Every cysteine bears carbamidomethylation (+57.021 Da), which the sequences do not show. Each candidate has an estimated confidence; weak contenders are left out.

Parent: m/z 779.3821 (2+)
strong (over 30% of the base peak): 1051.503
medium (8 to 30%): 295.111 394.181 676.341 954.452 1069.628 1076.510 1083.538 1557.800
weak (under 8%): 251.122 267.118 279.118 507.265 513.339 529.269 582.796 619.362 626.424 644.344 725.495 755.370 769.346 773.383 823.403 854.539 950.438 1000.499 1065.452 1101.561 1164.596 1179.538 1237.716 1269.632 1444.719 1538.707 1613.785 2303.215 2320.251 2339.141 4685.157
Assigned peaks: 1051.503 y9 | 394.181 b3 | 676.341 y6 | 295.111 b2 | 954.452 y8 | 582.796 y10++ | 823.403 y7 | 1164.596 y10 | 267.118 a2 | 507.265 b4 | 251.122 MF-CO internal | 279.118 MF internal
Interpretation: MYVLPMFPYPSGR (99%)
Formula: C74H108N16O17S2
Explained intensity: 59%
Backbone bonds with an ion: 6 of 12
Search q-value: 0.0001
Stretches of unproven order: M1-Y2, P8-R13

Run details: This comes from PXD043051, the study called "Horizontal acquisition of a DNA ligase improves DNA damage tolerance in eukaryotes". The origin of the sample is Adineta vaga. Conditions of this sample: material: whole animal soluble protein extract. Enzyme: trypsin. The measurements were made on timsTOF Pro.